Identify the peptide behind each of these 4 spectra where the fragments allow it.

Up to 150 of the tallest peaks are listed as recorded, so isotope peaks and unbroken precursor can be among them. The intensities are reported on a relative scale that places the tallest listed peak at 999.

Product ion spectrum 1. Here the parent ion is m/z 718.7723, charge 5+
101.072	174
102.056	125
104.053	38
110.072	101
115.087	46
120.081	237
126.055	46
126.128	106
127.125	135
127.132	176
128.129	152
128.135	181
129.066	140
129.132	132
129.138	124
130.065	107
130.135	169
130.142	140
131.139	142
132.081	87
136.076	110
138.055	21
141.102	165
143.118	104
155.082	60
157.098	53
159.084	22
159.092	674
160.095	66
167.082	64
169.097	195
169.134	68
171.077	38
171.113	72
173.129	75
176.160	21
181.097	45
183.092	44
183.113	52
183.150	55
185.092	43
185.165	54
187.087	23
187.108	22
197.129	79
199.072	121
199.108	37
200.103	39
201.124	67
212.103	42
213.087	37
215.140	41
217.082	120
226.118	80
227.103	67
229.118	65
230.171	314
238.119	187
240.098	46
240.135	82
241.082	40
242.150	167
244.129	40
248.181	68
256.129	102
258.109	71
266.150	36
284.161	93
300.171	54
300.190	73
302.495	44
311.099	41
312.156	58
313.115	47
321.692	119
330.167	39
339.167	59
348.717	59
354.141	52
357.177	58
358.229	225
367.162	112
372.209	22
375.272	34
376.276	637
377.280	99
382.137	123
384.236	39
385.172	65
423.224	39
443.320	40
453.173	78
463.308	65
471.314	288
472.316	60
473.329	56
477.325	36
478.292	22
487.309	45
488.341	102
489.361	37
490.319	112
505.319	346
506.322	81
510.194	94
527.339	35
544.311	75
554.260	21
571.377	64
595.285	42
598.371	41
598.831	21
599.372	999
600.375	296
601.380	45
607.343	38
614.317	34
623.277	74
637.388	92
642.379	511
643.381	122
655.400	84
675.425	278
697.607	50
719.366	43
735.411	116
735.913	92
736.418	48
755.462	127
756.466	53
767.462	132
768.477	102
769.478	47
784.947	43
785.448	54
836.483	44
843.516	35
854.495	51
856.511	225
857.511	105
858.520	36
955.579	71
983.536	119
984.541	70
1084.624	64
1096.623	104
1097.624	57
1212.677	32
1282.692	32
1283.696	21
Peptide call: not identified

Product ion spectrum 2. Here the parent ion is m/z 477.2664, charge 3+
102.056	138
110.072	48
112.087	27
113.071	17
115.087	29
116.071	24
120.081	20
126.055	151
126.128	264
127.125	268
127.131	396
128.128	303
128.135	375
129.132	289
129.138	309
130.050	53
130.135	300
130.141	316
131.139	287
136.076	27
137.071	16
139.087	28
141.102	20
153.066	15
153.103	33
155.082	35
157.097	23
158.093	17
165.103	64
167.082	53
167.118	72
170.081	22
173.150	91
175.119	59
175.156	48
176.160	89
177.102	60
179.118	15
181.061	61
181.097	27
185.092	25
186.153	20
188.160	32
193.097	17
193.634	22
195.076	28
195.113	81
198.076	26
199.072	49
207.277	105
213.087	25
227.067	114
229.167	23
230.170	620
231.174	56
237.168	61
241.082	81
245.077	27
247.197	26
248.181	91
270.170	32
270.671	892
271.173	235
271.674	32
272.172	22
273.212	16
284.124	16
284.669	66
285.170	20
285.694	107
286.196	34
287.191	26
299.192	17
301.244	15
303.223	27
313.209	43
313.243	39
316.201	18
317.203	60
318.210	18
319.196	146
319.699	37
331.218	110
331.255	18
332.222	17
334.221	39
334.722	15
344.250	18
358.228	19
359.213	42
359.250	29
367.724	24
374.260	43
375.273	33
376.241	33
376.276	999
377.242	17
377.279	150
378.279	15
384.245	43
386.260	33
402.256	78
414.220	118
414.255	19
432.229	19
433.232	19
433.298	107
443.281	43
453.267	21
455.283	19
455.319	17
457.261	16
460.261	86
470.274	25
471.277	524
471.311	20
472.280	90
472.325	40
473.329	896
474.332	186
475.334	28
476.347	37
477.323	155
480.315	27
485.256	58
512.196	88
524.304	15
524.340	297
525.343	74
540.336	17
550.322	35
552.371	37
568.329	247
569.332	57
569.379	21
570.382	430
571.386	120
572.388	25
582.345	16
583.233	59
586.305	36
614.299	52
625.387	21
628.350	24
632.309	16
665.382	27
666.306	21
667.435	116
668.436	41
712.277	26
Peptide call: [TMT6plex]-TAS[Phospho]PPPPPK[TMT6plex]
Reliability: firm
Precursor mass error: -0.7 ppm
Share of listed intensity explained: 56%
Backbone bonds with an ion: 7 of 8
Explained peaks:
126.128: tag reporter
127.125: tag reporter
127.131: tag reporter
128.128: tag reporter
128.135: tag reporter
129.132: tag reporter
129.138: tag reporter
130.135: tag reporter
130.141: tag reporter
131.139: tag reporter
167.118: internal PP-CO
195.113: internal PP
230.170: tag ion
231.174: tag ion isotope
237.168: y2++
285.694: y3++
286.196: y3++ isotope
303.223: a1+
331.218: b1+
332.222: b1+ isotope
334.221: y4++
334.722: y4++ isotope
359.250: y1-NH3+
374.260: a2+
376.276: y1+
377.279: y1+ isotope
378.279: y1+ 2nd isotope
384.245: b2-H2O+
402.256: b2+
455.319: y2-H2O+
473.329: y2+
474.332: y2+ isotope
475.334: y2+ 2nd isotope
552.371: y3-H2O+
568.329: b4-H3PO4+
569.332: b4-H3PO4+ isotope
570.382: y3+
571.386: y3+ isotope
572.388: y3+ 2nd isotope
665.382: b5-H3PO4+
666.306: b4+
667.435: y4+
668.436: y4+ isotope

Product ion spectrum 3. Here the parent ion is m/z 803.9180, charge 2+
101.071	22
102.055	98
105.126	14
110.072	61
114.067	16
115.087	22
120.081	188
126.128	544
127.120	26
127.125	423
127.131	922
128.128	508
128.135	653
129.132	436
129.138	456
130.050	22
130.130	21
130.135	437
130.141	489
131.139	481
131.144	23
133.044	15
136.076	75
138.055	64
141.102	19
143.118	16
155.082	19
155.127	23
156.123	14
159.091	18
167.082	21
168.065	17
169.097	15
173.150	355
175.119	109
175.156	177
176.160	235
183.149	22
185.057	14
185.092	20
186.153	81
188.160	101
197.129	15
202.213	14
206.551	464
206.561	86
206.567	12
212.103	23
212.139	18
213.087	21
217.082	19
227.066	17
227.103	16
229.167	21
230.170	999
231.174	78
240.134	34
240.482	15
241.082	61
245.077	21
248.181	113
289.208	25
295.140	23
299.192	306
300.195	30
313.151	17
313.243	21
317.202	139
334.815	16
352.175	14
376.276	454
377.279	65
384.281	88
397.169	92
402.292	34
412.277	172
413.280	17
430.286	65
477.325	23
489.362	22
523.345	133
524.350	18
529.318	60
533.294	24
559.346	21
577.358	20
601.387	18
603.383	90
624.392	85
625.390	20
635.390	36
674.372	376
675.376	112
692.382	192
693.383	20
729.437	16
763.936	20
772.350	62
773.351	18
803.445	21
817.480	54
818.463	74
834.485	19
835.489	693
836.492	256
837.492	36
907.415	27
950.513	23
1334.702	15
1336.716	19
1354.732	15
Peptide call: [TMT6plex]-S[Phospho]IFDPNTFK[TMT6plex]
Reliability: firm
Precursor mass error: +0.3 ppm
Share of listed intensity explained: 70%
Backbone bonds with an ion: 6 of 8
Explained peaks:
120.081: immonium F
126.128: tag reporter
127.120: tag reporter
127.125: tag reporter
127.131: tag reporter
128.128: tag reporter
128.135: tag reporter
129.132: tag reporter
129.138: tag reporter
130.130: tag reporter
130.135: tag reporter
130.141: tag reporter
131.139: tag reporter
131.144: tag reporter
230.170: tag ion
231.174: tag ion isotope
295.140: internal PNT-H2O
313.151: internal PNT
376.276: y1+
377.279: y1+ isotope
397.169: b1+
412.277: b2-H3PO4+
413.280: b2-H3PO4+ isotope
523.345: y2+
524.350: y2+ isotope
559.346: b3-H3PO4+
624.392: y3+
625.390: y3+ isotope
674.372: b4-H3PO4+
675.376: b4-H3PO4+ isotope
772.350: b4+
773.351: b4+ isotope
817.480: y5-H2O+
818.463: y5-NH3+
835.489: y5+
836.492: y5+ isotope
837.492: y5+ 2nd isotope
950.513: y6+

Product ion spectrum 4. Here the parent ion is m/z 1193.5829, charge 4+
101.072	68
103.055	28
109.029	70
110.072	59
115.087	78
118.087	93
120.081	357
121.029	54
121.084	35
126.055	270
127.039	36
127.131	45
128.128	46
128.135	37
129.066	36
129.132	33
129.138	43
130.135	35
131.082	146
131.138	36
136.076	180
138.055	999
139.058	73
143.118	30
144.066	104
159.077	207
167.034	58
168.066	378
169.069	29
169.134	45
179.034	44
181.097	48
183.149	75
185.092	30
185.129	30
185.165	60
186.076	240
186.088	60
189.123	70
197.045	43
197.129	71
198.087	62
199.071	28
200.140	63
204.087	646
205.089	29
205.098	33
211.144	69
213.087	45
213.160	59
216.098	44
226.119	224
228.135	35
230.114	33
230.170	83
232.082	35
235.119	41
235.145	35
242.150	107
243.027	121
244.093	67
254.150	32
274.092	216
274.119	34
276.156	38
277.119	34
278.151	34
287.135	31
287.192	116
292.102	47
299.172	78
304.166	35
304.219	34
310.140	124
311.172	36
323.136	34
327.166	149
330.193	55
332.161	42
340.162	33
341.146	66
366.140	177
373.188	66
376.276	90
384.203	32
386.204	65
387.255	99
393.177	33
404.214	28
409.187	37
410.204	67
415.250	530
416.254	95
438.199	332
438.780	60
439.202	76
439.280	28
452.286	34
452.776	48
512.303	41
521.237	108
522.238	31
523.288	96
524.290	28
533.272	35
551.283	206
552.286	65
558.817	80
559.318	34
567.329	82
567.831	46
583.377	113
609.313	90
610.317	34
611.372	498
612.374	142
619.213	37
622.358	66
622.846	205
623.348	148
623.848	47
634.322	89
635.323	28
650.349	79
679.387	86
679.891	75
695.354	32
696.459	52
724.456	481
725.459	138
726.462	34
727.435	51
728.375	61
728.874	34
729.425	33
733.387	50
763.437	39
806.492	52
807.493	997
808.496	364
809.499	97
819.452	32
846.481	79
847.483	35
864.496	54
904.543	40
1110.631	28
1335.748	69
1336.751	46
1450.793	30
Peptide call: not identified

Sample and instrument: Organism of origin: Homo sapiens. Mass spectrometer: Q Exactive.